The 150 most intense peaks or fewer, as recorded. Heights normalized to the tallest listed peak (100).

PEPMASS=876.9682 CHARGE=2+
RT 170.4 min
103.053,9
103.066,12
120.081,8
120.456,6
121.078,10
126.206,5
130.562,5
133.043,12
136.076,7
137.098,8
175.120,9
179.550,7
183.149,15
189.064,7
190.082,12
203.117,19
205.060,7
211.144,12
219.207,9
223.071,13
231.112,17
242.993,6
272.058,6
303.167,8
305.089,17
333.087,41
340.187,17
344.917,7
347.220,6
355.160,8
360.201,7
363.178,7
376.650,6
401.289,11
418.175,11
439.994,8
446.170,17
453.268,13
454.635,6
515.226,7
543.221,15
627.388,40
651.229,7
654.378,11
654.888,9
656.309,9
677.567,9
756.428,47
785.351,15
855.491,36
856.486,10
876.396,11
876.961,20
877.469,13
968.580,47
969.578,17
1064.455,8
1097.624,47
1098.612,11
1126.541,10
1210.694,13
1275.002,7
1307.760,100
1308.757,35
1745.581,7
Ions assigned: {"175.120": "y1 +R", "401.289": "y3 +IL", "627.388": "y5 +PE", "756.428": "y6 +E", "855.491": "y7 +V", "968.580": "y8 +L", "1097.624": "y9 +E", "1210.694": "y10 +I", "1307.760": "y11 +P", "654.378": "y11^2", "446.170": "b4", "543.221": "b5 +P", "656.309": "b6 +I", "785.351": "b7 +E", "1126.541": "b10 +LVE", "418.175": "a4", "515.226": "a5", "876.961": "parent^2", "183.149": "internal-PI-28", "211.144": "internal-PI", "333.087": "internal-N(deam)GC(cam)", "340.187": "internal-PIE", "133.043": "imm. C(cam)", "877.469": "parent^2 13C", "969.578": "y8 13C", "1308.757": "y11 13C"}
Top candidate: IN(deam)GC(cam)PIELVEPEILR 0.98
Mods: deamidation on N2 and carbamidomethylation on C4
Molecular formula: C77H129N19O25S
Mass error: +5.2 ppm
Matched intensity: 64%
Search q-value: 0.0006
Observed mass: 1751.922 Da
Stretches of unproven order: I1-C4, P11-E12

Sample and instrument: Species of origin: Physcomitrium patens. Conditions of this sample: material: protonema; treatment: low light; mixed genotypes: wild type background (plastid roGFP2 sensor line) and gr1 knockout. Protease used: trypsin. For these measurements the instrument was Q Exactive and fragmentation was done by HCD.